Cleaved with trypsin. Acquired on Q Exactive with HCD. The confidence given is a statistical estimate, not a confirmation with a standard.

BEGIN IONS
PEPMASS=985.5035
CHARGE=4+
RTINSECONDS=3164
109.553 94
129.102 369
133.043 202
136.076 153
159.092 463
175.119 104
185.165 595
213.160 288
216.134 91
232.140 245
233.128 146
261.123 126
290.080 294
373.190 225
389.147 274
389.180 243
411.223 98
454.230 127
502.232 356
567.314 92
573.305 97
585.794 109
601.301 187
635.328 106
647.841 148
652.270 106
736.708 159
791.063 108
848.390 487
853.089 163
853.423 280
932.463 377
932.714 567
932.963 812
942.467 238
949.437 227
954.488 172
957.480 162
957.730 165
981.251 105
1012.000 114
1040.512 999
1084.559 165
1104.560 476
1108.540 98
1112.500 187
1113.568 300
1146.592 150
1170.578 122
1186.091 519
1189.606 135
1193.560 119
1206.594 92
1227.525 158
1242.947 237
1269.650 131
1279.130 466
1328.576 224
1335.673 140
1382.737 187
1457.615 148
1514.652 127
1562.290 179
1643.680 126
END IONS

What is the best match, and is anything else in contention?
LVC[Carbamidomethyl]EVSKPGAEVIWYKGDEEIIETGRYEILTEGR
How sure: very strong

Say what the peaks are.
175.12: y1; 232.14: y2; 647.84: y11²⁺; 954.49: y16²⁺; 1012.00: y17²⁺; 1040.51: y18²⁺; 1104.56: y19²⁺; 736.71: y19³⁺; 1186.09: y20²⁺; 791.06: y20³⁺; 1279.13: y21²⁺; 853.09: y21³⁺; 1335.67: y22²⁺; 1562.29: y27²⁺; 1084.56: y28³⁺; 1113.57: y29³⁺; 1146.59: y30³⁺; 1189.61: y31³⁺; 1242.95: y32³⁺; 932.46: y32⁴⁺; 213.16: b2; 373.19: b3; 502.23: b4; 601.30: b5; 1170.58: b11; 585.79: b11²⁺; 1269.65: b12; 635.33: b12²⁺; 1382.74: b13; 185.17: a2; 573.31: a5; 981.25: precursor-NH3⁴⁺; 216.13: internal SK; 290.08: internal C[Carbamidomethyl]E; 389.15: internal VC[Carbamidomethyl]E; 454.23: internal PGAEV; 567.31: internal PGAEVI; 133.04: C(cam) immonium; 136.08: Y immonium; 159.09: W immonium; 853.42: y21³⁺ M+1; 932.71: y32⁴⁺ M+1; 932.96: y32⁴⁺ M+2